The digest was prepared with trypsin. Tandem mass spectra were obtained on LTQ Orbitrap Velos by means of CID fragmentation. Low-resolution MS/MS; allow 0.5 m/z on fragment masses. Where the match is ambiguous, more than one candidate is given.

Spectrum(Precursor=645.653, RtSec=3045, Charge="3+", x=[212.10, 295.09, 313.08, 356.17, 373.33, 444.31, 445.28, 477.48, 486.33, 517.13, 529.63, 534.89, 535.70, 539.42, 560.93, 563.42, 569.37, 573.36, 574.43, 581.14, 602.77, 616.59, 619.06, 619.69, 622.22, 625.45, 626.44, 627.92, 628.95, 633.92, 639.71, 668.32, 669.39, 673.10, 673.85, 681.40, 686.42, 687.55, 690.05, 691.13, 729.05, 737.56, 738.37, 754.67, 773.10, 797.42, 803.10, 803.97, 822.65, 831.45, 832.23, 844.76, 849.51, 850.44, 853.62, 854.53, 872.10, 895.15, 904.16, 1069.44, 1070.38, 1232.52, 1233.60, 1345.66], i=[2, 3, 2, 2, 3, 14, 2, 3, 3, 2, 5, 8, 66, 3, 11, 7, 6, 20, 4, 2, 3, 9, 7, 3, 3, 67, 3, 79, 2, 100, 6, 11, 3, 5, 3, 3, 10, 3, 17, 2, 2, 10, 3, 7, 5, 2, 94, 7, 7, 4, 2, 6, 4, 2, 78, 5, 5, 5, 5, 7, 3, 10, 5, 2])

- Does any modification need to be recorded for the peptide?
  No.

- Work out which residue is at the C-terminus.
  R = arginine.

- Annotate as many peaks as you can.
  373.33 y3
444.31 y4
573.36 y5
849.51 y7
560.93 y9++
690.05 y11++
754.67 y12++
803.10 y13++
535.70 y13+++
853.62 y14++
904.16 y15++
486.33 b8++
212.10 b2-H2O
313.08 b3-H2O
797.42 b7-H2O
737.56 b12-H2O++
616.59 y10-H2O++ or b10-H2O++
625.45 y10++ or b10++
668.32 b6-H2O or y6-H2O
686.42 y6 or b6
1232.52 b10-NH3 or y10-NH3
445.28 y4 isotope
574.43 y5 isotope
850.44 y7 isotope

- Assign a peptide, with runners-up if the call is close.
  QTTPEEERDYLEAVVR
Probability correct: 0.99

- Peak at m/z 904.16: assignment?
  mz=904.16; ion=y15++; description=the last 15 residues (TTPEEERDYLEAVVR), charge 2+

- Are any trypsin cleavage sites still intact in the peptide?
  1 found, after R8.